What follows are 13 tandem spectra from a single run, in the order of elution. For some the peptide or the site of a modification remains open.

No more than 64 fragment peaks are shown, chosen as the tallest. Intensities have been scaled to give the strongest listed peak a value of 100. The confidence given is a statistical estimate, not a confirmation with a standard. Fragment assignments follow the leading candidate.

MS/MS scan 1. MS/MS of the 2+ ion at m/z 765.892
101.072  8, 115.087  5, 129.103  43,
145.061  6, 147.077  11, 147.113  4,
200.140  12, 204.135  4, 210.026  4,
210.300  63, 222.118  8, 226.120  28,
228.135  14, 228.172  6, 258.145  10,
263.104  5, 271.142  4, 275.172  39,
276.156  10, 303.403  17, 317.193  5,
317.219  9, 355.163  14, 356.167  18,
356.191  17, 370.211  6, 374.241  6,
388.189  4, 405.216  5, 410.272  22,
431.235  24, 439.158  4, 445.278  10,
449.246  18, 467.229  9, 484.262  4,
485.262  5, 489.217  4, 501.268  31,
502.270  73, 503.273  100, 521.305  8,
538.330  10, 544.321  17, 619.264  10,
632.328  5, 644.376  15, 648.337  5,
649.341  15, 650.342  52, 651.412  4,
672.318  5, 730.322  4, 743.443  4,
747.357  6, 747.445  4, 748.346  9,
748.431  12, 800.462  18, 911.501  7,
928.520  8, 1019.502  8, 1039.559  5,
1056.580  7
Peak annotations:
- 147.077: y1
- 275.172: y2
- 374.241: y3
- 445.278: y4
- 644.376: y6
- 743.443: y7
- 800.462: y8
- 928.520: y9
- 1056.580: y10
- 145.061: b2
- 258.145: y2-NH3
- 911.501: y9-NH3
- 1039.559: y10-NH3
- 101.072: immonium Q
Ranking:
1. GSGSGQQQGVAQAVKQ with an M+1 precursor (0.99)

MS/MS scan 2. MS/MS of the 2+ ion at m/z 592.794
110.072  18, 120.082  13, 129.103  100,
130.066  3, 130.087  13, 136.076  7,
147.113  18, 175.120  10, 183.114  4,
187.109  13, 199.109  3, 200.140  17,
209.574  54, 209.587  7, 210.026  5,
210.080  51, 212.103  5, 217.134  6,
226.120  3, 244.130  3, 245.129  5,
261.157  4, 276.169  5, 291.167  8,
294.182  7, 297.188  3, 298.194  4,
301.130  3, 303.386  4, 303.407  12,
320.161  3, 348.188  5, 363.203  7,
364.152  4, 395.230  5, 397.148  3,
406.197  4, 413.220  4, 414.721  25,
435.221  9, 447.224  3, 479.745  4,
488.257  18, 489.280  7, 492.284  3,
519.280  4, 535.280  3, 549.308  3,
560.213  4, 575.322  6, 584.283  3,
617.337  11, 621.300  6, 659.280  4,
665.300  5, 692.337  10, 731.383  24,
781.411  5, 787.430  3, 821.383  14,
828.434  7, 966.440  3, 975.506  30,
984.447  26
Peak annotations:
- 147.113: y1
- 261.157: y2
- 348.188: y3
- 435.221: y4
- 621.300: y5
- 692.337: y6
- 821.383: y7
- 984.447: y8
- 200.140: b2
- 363.203: b3
- 129.103: y1-H2O
- 130.087: y1-NH3
- 244.130: y2-NH3
- 966.440: y8-H2O
- 183.114: b2-NH3
- 364.152: int(YEA)
- 136.076: immonium Y
Ranking:
1. AKYEAWSSNK with an M+1 precursor (0.99)

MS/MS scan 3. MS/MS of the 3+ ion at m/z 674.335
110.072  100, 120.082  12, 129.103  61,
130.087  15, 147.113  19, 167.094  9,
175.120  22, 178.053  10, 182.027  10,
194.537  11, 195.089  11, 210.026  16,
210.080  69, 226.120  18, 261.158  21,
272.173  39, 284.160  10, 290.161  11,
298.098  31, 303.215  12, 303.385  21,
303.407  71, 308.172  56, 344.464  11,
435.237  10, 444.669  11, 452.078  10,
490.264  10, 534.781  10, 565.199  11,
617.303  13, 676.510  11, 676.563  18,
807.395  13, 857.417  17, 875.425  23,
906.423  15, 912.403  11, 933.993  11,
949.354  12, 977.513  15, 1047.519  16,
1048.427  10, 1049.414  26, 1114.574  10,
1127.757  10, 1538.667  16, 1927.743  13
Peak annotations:
- 147.113: y1
- 261.158: y2
- 490.264: y5
- 977.513: y9
- 1114.574: y10
- 617.303: y16^3
- 308.172: b3
- 906.423: b8
- 129.103: y1-H2O
- 130.087: y1-NH3
- 290.161: b3-H2O
- 110.072: immonium H
Ranking:
1. LGHPNSYHHC(+57.02)TILASANK with an M+1 precursor (0.85)
2. anything else (0.15)

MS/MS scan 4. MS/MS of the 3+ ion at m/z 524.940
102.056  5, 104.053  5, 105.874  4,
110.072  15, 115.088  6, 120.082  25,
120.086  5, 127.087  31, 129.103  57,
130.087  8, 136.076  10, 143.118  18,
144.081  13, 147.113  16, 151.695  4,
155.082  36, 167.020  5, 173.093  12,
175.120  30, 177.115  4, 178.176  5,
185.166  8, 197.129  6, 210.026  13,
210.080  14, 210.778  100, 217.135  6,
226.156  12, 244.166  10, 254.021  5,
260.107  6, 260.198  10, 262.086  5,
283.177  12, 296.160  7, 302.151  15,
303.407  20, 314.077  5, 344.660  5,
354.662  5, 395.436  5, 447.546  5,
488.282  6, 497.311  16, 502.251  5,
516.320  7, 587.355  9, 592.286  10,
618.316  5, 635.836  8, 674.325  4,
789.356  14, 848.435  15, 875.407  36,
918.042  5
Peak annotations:
- 175.120: y1
- 592.286: y4
- 875.407: y7
- 502.251: y8^2
- 635.836: y11^2
- 155.082: b2
- 302.151: b3
- 127.087: a2
- 283.177: int(GPK)
- 102.056: immonium E
- 120.082: immonium F
Ranking:
1. GPFLGPKPADEC(+57.02)KR with an M+1 precursor (0.80)
2. anything else (0.20)

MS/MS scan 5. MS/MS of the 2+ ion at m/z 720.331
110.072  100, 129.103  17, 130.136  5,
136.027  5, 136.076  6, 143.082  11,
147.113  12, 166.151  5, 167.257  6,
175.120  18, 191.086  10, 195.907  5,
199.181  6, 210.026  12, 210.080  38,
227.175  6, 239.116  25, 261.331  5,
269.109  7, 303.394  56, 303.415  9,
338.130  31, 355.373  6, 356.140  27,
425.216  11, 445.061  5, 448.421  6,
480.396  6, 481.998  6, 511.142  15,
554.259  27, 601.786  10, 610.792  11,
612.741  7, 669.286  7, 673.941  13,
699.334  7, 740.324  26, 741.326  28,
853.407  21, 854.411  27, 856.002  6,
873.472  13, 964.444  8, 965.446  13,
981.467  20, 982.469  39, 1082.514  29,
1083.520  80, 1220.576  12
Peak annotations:
- 175.120: y1
- 425.216: y3
- 554.259: y4
- 669.286: y5
- 740.324: y6
- 853.407: y7
- 981.467: y8
- 1082.514: y9
- 356.140: b3
- 964.444: y8-NH3
- 338.130: b3-H2O
- 191.086: a2
- 110.072: immonium H
- 136.076: immonium Y
- 741.326: y6 iso1
- 854.411: y7 iso1
- 965.446: y8-NH3 iso1
- 982.469: y8 iso1
- 1083.520: y9 iso1
Ranking:
1. SMHTQLADESYR with an M+2 precursor (0.99)

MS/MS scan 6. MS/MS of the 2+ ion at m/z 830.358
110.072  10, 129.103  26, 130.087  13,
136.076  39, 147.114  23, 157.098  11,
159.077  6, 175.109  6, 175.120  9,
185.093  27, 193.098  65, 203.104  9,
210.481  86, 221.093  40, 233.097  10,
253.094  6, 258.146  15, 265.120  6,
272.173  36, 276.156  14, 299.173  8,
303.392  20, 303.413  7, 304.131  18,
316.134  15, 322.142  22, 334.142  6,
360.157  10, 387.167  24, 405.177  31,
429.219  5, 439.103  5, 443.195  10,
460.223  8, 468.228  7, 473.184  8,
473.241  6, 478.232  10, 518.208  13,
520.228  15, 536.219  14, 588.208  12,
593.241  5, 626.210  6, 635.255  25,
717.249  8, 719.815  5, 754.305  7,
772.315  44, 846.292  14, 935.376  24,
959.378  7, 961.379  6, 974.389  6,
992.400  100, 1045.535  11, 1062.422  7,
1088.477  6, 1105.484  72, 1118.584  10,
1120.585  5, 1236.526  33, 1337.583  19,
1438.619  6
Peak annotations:
- 147.114: y1
- 276.156: y2
- 520.228: y4
- 635.255: y5
- 772.315: y6
- 935.376: y7
- 992.400: y8
- 1105.484: y9
- 1236.526: y10
- 1337.583: y11
- 1438.619: y12
- 719.815: y12^2
- 221.093: b2
- 322.142: b3
- 129.103: y1-H2O
- 130.087: y1-NH3
- 258.146: y2-H2O
- 754.305: y6-H2O
- 974.389: y8-H2O
- 304.131: b3-H2O
- 405.177: b4-H2O
- 536.219: b5-H2O
- 193.098: a2
- 175.109: int(TT-CO)
- 185.093: int(TT-H2O)
- 203.104: int(TT)
- 233.097: int(TM)
- 253.094: int(HD)
- 265.120: int(YT)
- 316.134: int(TTM-H2O)
- 334.142: int(TTM)
- 473.184: int(GYHD)
- 110.072: immonium H
- 136.076: immonium Y
Ranking:
1. GYTTMLGYHDDEEK with an M+1 precursor (0.99)

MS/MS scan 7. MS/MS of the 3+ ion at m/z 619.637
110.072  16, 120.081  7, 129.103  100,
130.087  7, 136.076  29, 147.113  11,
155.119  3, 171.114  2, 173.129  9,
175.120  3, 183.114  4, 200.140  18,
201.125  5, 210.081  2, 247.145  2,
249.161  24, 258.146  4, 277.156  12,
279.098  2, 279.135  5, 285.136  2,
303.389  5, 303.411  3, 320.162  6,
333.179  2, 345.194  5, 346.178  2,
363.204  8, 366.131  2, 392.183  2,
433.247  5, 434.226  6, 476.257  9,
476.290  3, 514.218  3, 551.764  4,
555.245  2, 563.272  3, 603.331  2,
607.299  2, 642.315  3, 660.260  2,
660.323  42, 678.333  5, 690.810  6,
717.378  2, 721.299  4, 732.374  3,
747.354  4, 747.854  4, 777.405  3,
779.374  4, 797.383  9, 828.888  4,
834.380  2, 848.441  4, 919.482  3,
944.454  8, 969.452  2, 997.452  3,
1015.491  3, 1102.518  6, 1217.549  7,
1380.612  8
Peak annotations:
- 147.113: y1
- 333.179: y3
- 434.226: y4
- 563.272: y5
- 660.323: y6
- 797.383: y7
- 944.454: y8
- 1015.491: y9
- 1102.518: y10
- 551.764: y10^2
- 1217.549: y11
- 1380.612: y12
- 690.810: y12^2
- 747.354: y13^2
- 828.888: y14^2
- 200.140: b2
- 363.204: b3
- 476.290: b4
- 129.103: y1-H2O
- 130.087: y1-NH3
- 258.146: y2-H2O
- 642.315: y6-H2O
- 779.374: y7-H2O
- 183.114: b2-NH3
- 345.194: b3-H2O
- 346.178: b3-NH3
- 249.161: int(YL-CO)
- 277.156: int(YL)
- 279.098: int(YD)
- 285.136: int(FH)
- 366.131: int(YDS)
- 392.183: int(LYD)
- 514.218: int(PETGE)
- 555.245: int(YLYD)
- 110.072: immonium H
- 120.081: immonium F
- 136.076: immonium Y
- 747.854: y13^2 iso1
Ranking:
1. AKYLYDSAFHPETGEK with an M+1 precursor (0.99)

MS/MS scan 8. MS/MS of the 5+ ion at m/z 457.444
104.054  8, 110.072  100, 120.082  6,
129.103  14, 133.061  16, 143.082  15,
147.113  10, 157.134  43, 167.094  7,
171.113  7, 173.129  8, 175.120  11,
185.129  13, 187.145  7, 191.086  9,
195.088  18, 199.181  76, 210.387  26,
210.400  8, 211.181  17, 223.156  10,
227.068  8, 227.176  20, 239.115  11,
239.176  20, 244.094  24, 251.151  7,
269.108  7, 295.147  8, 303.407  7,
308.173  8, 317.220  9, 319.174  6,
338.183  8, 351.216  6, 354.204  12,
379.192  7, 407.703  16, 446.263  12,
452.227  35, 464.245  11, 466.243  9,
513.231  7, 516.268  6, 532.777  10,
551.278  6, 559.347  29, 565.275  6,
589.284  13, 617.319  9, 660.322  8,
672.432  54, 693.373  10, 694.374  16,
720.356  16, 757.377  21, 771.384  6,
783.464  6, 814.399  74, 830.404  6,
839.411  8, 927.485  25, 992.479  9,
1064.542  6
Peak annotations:
- 175.120: y1
- 338.183: y2
- 452.227: y3
- 589.284: y4
- 295.147: y4^2
- 660.322: y5
- 757.377: y6
- 379.192: y6^2
- 814.399: y7
- 407.703: y7^2
- 927.485: y8
- 464.245: y8^2
- 1064.542: y9
- 532.777: y9^2
- 720.356: y12^2
- 839.411: y14^2
- 227.176: b2
- 830.404: y14-H2O^2
- 199.181: a2
- 157.134: int(LA-CO)
- 167.094: int(GH-CO)
- 171.113: int(LG)
- 185.129: int(LA)
- 195.088: int(GH)
- 223.156: int(HI-CO)
- 239.115: int(HT)
- 251.151: int(HI)
- 269.108: int(MH)
- 308.173: int(LGH)
- 513.231: int(PFMH)
- 104.054: immonium M
- 110.072: immonium H
- 120.082: immonium F
Ranking:
1. LLALGHHTPFMHIGPAHNYR with an M+1 precursor (0.99)

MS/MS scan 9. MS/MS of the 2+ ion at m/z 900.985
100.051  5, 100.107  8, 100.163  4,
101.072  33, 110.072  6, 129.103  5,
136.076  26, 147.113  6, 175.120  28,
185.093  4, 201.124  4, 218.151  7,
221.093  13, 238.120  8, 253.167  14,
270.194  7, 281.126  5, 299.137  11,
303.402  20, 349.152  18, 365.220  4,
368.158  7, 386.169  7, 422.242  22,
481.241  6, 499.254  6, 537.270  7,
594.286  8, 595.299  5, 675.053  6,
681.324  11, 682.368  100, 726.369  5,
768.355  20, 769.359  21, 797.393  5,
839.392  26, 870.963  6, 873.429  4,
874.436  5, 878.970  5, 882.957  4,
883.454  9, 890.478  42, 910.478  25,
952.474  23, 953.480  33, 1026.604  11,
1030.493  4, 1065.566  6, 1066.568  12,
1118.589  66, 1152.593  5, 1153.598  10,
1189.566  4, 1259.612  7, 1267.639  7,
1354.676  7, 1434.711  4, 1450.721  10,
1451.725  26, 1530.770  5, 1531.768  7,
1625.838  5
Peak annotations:
- 175.120: y1
- 682.368: y5
- 797.393: y6
- 910.478: y7
- 1259.612: y10
- 1530.770: y13
- 270.194: b2
- 890.478: b8
- 1118.589: b10
- 1625.838: b14
- 1354.676: y11-H2O
- 253.167: b2-NH3
- 101.072: immonium Q
- 110.072: immonium H
- 136.076: immonium Y
- 1531.768: y13 iso1
Ranking:
1. LRGTIAYDIDHIQER with an M+1 precursor (0.85)
2. anything else (0.15)

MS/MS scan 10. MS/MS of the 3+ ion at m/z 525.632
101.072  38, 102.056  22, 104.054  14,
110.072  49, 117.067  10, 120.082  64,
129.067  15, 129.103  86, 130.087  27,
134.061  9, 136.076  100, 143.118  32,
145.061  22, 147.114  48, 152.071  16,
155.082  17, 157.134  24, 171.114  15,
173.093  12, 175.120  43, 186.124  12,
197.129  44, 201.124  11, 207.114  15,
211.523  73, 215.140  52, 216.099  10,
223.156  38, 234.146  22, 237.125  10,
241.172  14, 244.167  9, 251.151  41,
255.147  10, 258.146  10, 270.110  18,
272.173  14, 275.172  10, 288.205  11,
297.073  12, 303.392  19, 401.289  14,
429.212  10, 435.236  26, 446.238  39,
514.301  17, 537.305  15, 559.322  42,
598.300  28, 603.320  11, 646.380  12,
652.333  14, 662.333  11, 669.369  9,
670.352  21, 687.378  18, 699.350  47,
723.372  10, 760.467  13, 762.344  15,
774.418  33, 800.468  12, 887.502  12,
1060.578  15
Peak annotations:
- 147.114: y1
- 275.172: y2
- 446.238: y4
- 559.322: y5
- 687.378: y6
- 800.468: y7
- 1060.578: y9
- 145.061: b2
- 216.099: b3
- 514.301: b6
- 774.418: b8
- 887.502: b9
- 129.103: y1-H2O
- 130.087: y1-NH3
- 258.146: y2-NH3
- 429.212: y4-NH3
- 670.352: y6-NH3
- 117.067: a2
- 101.072: immonium Q
- 136.076: immonium Y
Ranking:
1. SGAGKLPYLQIGNQK with an M+1 precursor (0.99)

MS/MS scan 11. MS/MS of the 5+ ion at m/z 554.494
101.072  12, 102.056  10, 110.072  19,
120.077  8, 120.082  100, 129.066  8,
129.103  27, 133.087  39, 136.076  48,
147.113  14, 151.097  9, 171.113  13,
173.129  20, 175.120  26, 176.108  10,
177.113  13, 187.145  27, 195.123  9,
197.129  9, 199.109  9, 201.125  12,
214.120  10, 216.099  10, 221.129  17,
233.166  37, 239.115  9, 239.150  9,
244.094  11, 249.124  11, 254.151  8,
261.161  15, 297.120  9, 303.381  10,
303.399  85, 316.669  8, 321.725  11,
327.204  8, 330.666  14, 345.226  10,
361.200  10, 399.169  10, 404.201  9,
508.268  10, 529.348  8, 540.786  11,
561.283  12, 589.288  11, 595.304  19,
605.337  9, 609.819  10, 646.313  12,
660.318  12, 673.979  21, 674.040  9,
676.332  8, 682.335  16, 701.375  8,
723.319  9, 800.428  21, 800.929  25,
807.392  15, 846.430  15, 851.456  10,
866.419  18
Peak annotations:
- 175.120: y1
- 321.725: y5^2
- 540.786: y8^2
- 701.375: y11^2
- 800.428: y13^2
- 201.125: b2
- 589.288: b5
- 660.318: b6
- 330.666: b6^2
- 807.392: b7
- 404.201: b7^2
- 173.129: a2
- 110.072: immonium H
- 120.082: immonium F
- 136.076: immonium Y
- 800.929: y13^2 iso1
Ranking:
1. SLHNHAFIFTPTALHYC(+57.02)DVVIRR with an M+1 precursor (0.90)

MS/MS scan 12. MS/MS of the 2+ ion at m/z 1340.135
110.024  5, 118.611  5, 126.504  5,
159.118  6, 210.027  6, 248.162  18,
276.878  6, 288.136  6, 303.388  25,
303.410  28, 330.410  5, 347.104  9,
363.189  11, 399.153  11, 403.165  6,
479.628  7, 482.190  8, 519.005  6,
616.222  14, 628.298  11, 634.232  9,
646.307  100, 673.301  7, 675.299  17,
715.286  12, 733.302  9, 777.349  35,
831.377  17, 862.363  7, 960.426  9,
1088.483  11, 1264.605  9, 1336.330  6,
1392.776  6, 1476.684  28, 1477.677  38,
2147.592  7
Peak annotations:
- 248.162: y2
- 363.189: y3
- 646.307: y6
- 777.349: y7
- 1264.605: y11
- 1476.684: y13
- 288.136: b2
- 403.165: b3
- 634.232: b5
- 733.302: b6
- 960.426: b8
- 1088.483: b9
- 628.298: y6-H2O
- 616.222: b5-H2O
- 715.286: b6-H2O
- 347.104: int(DC(+57.02)A)
- 399.153: int(PGED)
- 1477.677: y13 iso1
Ranking:
1. TWDC(+57.02)AVQVQIPDKEMVMPGEDTK with an M+2 precursor (0.99)

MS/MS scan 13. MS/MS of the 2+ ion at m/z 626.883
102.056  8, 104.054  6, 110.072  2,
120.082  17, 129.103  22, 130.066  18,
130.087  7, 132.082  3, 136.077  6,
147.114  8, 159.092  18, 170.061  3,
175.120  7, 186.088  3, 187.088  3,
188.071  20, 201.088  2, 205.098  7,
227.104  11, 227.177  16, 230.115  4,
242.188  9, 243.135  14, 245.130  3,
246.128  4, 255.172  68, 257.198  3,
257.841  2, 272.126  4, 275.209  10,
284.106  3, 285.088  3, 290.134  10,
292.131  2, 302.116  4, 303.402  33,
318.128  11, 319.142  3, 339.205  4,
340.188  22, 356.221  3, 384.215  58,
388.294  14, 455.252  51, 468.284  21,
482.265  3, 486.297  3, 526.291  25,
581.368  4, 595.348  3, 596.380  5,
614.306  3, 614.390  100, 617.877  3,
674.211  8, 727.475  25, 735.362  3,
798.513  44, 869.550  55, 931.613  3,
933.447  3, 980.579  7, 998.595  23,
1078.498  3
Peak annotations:
- 147.114: y1
- 275.209: y2
- 388.294: y3
- 614.390: y5
- 727.475: y6
- 798.513: y7
- 869.550: y8
- 998.595: y9
- 255.172: b2
- 384.215: b3
- 455.252: b4
- 526.291: b5
- 129.103: y1-H2O
- 130.087: y1-NH3
- 257.198: y2-H2O
- 596.380: y5-H2O
- 980.579: y9-H2O
- 227.177: a2
- 356.221: a3
- 617.877: precursor-H2O^2
- 201.088: int(EA)
- 227.104: int(PE)
- 242.188: int(LK)
- 243.135: int(LE)
- 272.126: int(EAA)
- 340.188: int(IPE)
- 468.284: int(PELK)
- 102.056: immonium E
Ranking:
1. (+27.99)-LLEAAIPELKK (0.90)

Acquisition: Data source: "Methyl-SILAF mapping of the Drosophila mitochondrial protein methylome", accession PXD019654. The specimen is from Drosophila melanogaster. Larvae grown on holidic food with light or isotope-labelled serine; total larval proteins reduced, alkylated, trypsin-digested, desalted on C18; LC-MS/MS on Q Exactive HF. Proteolysis: trypsin. Peptides were fragmented with HCD.